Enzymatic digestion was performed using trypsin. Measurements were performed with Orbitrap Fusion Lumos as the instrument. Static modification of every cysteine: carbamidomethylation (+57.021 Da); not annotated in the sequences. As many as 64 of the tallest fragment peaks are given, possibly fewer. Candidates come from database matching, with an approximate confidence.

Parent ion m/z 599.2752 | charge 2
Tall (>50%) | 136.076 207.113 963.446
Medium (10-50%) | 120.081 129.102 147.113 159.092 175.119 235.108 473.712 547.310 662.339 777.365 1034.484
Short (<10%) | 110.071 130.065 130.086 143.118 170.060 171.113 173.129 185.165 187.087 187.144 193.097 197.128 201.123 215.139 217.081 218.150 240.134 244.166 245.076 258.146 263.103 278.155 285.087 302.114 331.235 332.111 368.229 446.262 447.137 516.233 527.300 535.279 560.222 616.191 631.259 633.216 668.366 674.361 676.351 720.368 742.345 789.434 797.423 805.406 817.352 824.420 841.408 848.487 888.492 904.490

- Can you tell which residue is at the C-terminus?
  Lysine [K].

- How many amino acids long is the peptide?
  10 residues in total.

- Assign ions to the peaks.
  - y1+, 147.113
- y2+, 218.150
- y3+, 331.235
- y4+, 446.262
- y5+, 547.310
- y6+, 662.339
- y7+, 777.365
- y8+, 963.446
- y9+, 1034.484
- b2+, 235.108
- y1-H2O+, 129.102
- y1-NH3+, 130.086
- y2-NH3+, 201.123
- y8-NH3++, 473.712
- a2+, 207.113
- int. DT, 217.081
- int. WD, 302.114
- int. DDT, 332.111
- int. DDTD, 447.137
- immonium Y, 136.076
- immonium W, 159.092

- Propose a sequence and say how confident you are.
  YAWDDTDLAK, very strong

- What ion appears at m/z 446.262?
  mz=446.262; ion=y4+; description=the last 4 residues (DLAK), charge 1+

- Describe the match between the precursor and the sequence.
  Theory gives m/z 599.2748; the error is then +0.7 ppm.

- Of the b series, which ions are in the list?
  b2.